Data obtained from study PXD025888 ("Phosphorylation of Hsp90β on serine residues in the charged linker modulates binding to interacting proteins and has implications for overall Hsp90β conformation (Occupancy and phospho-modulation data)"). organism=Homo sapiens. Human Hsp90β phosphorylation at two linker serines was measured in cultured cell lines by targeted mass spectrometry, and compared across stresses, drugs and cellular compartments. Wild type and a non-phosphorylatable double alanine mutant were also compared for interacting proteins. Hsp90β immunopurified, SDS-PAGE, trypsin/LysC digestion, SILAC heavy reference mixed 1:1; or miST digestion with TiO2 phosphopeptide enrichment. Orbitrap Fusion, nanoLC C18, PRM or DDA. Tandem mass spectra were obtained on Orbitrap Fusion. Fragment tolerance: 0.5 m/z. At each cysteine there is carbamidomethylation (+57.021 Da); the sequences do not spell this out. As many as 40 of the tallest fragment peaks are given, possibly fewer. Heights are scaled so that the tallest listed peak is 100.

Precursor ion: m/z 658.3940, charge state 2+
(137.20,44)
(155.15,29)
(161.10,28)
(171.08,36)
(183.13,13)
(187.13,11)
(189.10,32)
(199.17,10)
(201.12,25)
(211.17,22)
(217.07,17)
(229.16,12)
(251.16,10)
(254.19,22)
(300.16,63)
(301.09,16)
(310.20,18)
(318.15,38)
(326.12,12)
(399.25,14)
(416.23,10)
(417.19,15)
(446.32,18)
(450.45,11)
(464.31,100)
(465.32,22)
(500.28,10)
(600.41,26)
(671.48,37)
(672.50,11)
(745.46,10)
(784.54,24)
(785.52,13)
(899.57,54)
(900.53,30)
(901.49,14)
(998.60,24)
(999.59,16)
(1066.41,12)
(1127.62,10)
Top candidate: TSEVDLAK(+8.01)PLVK(+8.01) - 0.99
PTMs: a heavy SILAC label on K8 and a heavy SILAC label on K12; Elemental formula: C46[13C]12H102N10[15N]4O19; Matched intensity: 77%; Residues the ladder does not order: T1-S2, P9-L10
Identified fragments:
155.15: y1
254.19: y2
464.31: y4
600.41: y5
671.48: y6
784.54: y7
899.57: y8
450.45: y8^2
998.60: y9
500.28: y9^2
1127.62: y10
189.10: b2
318.15: b3
417.19: b4
137.20: y1-18
446.32: y4-18
171.08: b2-18
300.16: b3-18
399.25: b4-18
161.10: a2
465.32: y4 M+1
672.50: y6 M+1
785.52: y7 M+1
900.53: y8 M+1
999.59: y9 M+1